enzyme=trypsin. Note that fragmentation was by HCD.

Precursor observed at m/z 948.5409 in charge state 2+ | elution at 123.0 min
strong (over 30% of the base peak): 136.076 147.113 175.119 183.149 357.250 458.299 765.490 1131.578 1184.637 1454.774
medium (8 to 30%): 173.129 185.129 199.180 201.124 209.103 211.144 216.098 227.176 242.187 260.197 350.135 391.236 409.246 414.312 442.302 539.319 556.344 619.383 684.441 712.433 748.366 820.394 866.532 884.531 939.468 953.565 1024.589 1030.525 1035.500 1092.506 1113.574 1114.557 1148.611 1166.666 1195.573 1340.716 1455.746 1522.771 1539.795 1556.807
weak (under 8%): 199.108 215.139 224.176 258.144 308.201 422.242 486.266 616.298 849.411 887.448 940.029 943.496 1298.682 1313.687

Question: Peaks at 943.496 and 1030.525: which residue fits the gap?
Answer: Peak-to-peak difference 87.029; matches serine (S), residue mass 87.032.

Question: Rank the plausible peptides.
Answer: KLTVNGVC[Carbamidomethyl]ASTPPLTPIK
Reliability: 99%
Alternative assignments: none in contention

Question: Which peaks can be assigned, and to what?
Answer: 147.11: y1+; 173.13: int(TV-CO); 183.15: int(PL-CO); 199.11: int(TP); 201.12: int(TV); 211.14: int(PL); 215.14: int(LT); 224.18: b2-H2O+; 242.19: b2+; 260.20: y2+; 357.25: y3+; 409.25: int(TPPL); 442.30: b4+; 458.30: y4+; 539.32: b5-NH3+; 556.34: b5+; 619.38: int(PPLTPI); 684.44: a7+; 712.43: b7+; 765.49: y7+; 866.53: y8+; 940.03: precursor-NH3++; 943.50: b9+; 953.57: y9+; 1024.59: y10+; 1030.53: b10+; 1113.57: b11-H2O+; 1114.56: b11-NH3+; 1131.58: b11+; 1184.64: y11+; 1340.72: y13+; 1454.77: y14+; 1522.77: b15-NH3+; 1539.80: b15+
Probably co-isolated: KVYEEVLSVTPNDGFAK, 2+, precursor 948.49. Ions: 391.24: b3+; 422.24: y4+; 748.37: y7+; 849.41: y8+; 1148.61: b10+